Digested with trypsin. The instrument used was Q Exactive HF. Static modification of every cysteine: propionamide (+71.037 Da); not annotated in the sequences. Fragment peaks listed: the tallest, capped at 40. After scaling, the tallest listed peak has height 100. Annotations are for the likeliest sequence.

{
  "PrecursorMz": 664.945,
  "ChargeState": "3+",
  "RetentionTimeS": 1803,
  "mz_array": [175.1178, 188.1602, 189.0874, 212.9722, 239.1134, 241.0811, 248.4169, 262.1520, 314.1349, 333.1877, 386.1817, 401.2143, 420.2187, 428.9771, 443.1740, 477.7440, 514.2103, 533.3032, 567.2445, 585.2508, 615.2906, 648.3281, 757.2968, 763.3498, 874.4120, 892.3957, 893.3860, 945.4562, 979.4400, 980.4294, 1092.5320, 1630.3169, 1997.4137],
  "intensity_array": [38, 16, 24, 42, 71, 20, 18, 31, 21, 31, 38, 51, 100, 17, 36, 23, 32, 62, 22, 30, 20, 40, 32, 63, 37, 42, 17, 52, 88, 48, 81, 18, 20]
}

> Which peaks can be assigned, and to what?
175.1178 is y1; 262.1520 is y2; 314.1349 is b3; 333.1877 is y3; 420.2187 is y4; 443.1740 is b4; 514.2103 is b5; 533.3032 is y5; 567.2445 is b6-H2O; 585.2508 is b6; 648.3281 is y6; 757.2968 is b8; 763.3498 is y7; 892.3957 is y8; 979.4400 is y9

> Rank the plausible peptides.
SPEEAAGDQESEDDLSASR - confident, 99%
Likely interfering peptide: THFAASVTDPER (2+), giving 239.1134 is b2; 386.1817 is b3; 401.2143 is y3; 615.2906 is b6; 945.4562 is y9; 1092.5320 is y10